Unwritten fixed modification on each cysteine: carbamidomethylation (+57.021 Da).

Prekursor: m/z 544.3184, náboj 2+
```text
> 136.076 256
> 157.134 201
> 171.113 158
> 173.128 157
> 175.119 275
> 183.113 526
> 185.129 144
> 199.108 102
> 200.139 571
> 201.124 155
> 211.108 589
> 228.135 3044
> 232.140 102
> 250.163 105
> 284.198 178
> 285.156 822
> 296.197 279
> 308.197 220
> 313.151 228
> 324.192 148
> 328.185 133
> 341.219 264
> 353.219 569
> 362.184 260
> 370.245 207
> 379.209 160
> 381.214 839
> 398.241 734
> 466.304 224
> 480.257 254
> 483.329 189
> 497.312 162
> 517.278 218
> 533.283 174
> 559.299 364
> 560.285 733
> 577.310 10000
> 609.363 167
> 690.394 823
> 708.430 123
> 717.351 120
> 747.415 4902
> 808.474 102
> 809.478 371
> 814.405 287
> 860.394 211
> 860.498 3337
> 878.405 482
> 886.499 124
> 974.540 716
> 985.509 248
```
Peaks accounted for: 175.119 (y1 +R), 232.140 (y2 +G), 379.209 (y3 +F), 480.257 (y4 +T), 577.310 (y5 +P), 690.394 (y6 +I), 747.415 (y7 +G), 860.498 (y8 +L), 974.540 (y9 +N), 228.135 (b2 +LN), 341.219 (b3 +L), 398.241 (b4 +G), 362.184 (y3-NH3), 559.299 (y5-H2O), 560.285 (y5-NH3), 211.108 (b2-NH3), 324.192 (b3-NH3), 381.214 (b4-NH3), 200.139 (a2), 370.245 (a4), 171.113 (int(LG)), 199.108 (int(PT)), 284.198 (int(LGI)), 285.156 (int(NLG))
What it could be:
* LNLGIPTFGR [confident, 99%]
Modified residues: none | Formula: C50H82N14O13 | Calculated monoisotopic mass: 1086.6186 Da | Explained intensity: 83% | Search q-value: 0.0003 | Neutral mass: 1086.622 Da

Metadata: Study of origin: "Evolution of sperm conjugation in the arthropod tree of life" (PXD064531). Experimental condition: organism: Cuerna striata; material: spermatostyles (pooled from several males); extract: SDS-PAGE gel slice, in-gel tryptic digest; fraction: gel slice 3. Proteolysis was carried out with trypsin. The experiment used Orbitrap Fusion Lumos as its mass spectrometer.